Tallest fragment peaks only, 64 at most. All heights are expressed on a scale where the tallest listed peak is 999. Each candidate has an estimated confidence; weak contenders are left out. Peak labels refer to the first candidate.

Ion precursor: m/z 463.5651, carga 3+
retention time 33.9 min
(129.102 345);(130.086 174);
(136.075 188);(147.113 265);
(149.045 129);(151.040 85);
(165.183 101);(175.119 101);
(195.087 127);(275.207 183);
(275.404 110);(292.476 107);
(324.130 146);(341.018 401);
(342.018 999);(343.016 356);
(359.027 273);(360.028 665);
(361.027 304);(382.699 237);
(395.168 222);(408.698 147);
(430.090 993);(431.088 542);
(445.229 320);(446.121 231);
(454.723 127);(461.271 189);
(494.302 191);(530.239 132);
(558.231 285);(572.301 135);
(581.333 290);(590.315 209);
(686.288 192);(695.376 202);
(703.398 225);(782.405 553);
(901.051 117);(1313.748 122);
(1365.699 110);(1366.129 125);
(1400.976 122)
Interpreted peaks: 147.113 [y1 +K] | 275.207 [y2 +K] | 461.271 [y4 +GE] | 590.315 [y5 +E] | 703.398 [y6 +L] | 195.087 [b2 +GH] | 324.130 [b3 +E] | 395.168 [b4 +A] | 558.231 [b5 +Y] | 686.288 [b6 +Q] | 129.102 [y1-H2O] | 130.086 [y1-NH3] | 572.301 [y5-H2O] | 530.239 [a5] | 136.075 [immonium Y]
Best match: GHEAYQLEGEKK
Confidence in the match: 99%
PTMs: none
Molecular formula: C60H93N17O21
Monoisotopic mass: 1387.6732 Da
Error: +0.2 ppm
Intensity explained: 27%
Backbone bonds with an ion: 9 of 11
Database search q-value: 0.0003

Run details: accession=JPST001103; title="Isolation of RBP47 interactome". Sampled organism(s): Arabidopsis thaliana. Experimental condition: material: leaf; extract: anti-GFP immunoprecipitate, on-bead tryptic digest. Protein cleavage by trypsin. Acquired on LTQ Orbitrap.